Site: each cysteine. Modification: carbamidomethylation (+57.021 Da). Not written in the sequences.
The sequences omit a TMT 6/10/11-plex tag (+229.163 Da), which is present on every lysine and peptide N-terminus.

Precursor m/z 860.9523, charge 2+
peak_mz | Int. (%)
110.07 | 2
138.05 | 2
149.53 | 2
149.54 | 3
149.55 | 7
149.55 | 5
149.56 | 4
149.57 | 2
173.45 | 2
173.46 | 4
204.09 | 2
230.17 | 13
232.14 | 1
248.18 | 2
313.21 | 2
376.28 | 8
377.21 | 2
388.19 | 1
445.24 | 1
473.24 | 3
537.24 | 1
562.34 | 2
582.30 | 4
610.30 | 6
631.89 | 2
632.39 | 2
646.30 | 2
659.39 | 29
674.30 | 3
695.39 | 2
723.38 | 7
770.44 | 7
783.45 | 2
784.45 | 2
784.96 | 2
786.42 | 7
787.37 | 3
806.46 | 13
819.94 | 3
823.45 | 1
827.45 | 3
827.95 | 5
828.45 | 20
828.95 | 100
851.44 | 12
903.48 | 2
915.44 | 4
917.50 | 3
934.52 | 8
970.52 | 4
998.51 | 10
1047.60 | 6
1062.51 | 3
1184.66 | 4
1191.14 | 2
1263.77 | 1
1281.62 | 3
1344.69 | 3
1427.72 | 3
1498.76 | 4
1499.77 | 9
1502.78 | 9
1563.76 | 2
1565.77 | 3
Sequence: M[+15.9949]CHLQFPGEK, probability 0.99
Calculated mass: 1719.8842 Da
Error: +3.4 ppm
Intensity explained: 64%
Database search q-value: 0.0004
Species: Homo sapiens
Observed mass: 1719.890 Da
Residues the ladder does not order: G8-E9
What each peak is:
110.07,imm. H
230.17,cleaved tag
376.28,y1
377.21,b1
473.24,b2-CH4SO
537.24,b2
562.34,y3
610.30,b3-CH4SO
646.30,a3
659.39,y4
674.30,b3
723.38,b4-CH4SO
787.37,b4
806.46,y5
828.95,precursor-CH4SO++
851.44,b5-CH4SO
915.44,b5
917.50,y6-NH3
934.52,y6
998.51,b6-CH4SO
1047.60,y7
1062.51,b6
1184.66,y8
1281.62,b9-CH4SO
1344.69,y9

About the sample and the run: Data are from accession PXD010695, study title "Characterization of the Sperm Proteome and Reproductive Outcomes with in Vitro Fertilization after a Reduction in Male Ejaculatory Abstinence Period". The sample originates from Homo sapiens. Experimental condition: material: sperm from semen; clinical group: normal. The protease used was trypsin. Tandem mass spectra were obtained on Orbitrap Fusion by means of HCD fragmentation.